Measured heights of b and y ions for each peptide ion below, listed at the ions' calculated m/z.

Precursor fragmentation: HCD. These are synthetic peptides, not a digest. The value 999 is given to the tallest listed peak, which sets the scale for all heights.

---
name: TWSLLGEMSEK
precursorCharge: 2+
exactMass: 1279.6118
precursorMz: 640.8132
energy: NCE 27
masses: [147.113, 288.134, 363.187, 375.166, 488.250, 494.228, 680.292, 793.376, 906.460, 993.492]
heights: [31, 424, 30, 46, 36, 41, 462, 433, 325, 999]
assignment: ["y1", "b2", "y3", "b3", "b4", "y4", "y6", "y7", "y8", "y9"]

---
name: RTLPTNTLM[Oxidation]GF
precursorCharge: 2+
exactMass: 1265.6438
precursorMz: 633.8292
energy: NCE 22
masses: [166.086, 223.108, 258.156, 370.143, 371.240, 392.719, 449.261, 483.227, 522.779, 569.341, 584.275, 683.383, 698.318, 784.431, 896.418, 897.515, 1009.502, 1044.551]
heights: [252, 574, 29, 640, 561, 138, 248, 92, 606, 90, 93, 169, 33, 290, 405, 999, 32, 770]
assignment: ["y1", "y2", "b2", "y3", "b3", "b7^2+", "b8^2+", "y4", "b9^2+", "b5", "y5", "b6", "y6", "b7", "y8", "b8", "y9", "b9"]

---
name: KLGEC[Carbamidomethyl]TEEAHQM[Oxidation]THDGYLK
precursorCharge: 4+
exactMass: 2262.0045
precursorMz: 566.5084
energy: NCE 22
masses: [147.113, 242.186, 439.540, 474.211, 482.554, 554.758, 595.309, 612.594, 623.288, 658.806, 668.612, 674.616, 706.307, 712.310, 723.328, 787.849, 838.373, 918.388, 947.414]
heights: [89, 37, 197, 33, 26, 46, 44, 105, 165, 142, 250, 416, 389, 999, 182, 90, 54, 54, 52]
assignment: ["y1", "b2", "y11^3+", "b8^2+", "y12^3+", "y9^2+", "y5", "y15^3+", "y10^2+", "y11^2+", "b17^3+", "y17^3+", "b18^3+", "y18^3+", "y12^2+", "y13^2+", "y14^2+", "y15^2+", "b8"]

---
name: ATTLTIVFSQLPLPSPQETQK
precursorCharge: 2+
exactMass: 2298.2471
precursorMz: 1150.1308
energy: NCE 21
masses: [147.113, 275.171, 376.219, 488.271, 505.262, 601.356, 700.424, 730.373, 817.405, 847.492, 906.499, 914.458, 934.524, 1027.542, 1062.583, 1124.595, 1175.667, 1237.679, 1272.720, 1365.737, 1385.804, 1452.769, 1569.889, 1599.838, 1698.906, 1811.990]
heights: [19, 21, 37, 32, 26, 85, 110, 213, 17, 76, 13, 529, 41, 51, 135, 999, 465, 194, 16, 58, 87, 135, 29, 106, 81, 11]
assignment: ["y1", "y2", "y3", "b5", "y4", "b6", "b7", "y6", "y7", "b8", "y16^2+", "y8", "b9", "y9", "b10", "y10", "b11", "y11", "b12", "y12", "b13", "y13", "b15", "y14", "y15", "y16"]